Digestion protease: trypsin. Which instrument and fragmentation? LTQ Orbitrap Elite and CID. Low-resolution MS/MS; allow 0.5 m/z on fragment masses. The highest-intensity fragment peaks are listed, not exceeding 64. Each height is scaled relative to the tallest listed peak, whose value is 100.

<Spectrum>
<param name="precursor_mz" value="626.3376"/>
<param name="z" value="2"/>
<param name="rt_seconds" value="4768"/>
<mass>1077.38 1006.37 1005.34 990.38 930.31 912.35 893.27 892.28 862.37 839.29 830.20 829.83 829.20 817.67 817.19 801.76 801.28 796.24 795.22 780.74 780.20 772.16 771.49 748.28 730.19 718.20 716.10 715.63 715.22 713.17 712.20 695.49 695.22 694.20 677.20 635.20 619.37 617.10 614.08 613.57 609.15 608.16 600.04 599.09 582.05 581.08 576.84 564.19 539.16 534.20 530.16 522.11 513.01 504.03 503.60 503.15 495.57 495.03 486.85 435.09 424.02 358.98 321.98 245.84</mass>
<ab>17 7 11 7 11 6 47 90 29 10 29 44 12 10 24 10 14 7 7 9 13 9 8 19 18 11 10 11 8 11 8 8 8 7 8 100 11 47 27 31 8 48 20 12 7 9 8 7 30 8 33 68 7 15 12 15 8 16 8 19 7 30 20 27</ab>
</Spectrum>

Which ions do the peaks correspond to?
* 321.98 = y2
* 435.09 = y3
* 522.11 = y4
* 635.20 = y5
* 748.28 = y6
* 862.37 = y7
* 990.38 = y8
* 495.57 = y8++
* 539.16 = y9++
* 504.03 = b5
* 730.19 = b7
* 817.19 = b8
* 930.31 = b9
* 530.16 = y9-H2O++
* 599.09 = b6-H2O
* 600.04 = b6-NH3
* 712.20 = b7-H2O
* 713.17 = b7-NH3
* 912.35 = b9-H2O
* 1077.38 = y9 or b10

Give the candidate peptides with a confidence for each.
1. SSSQNILSLFR, probability 99%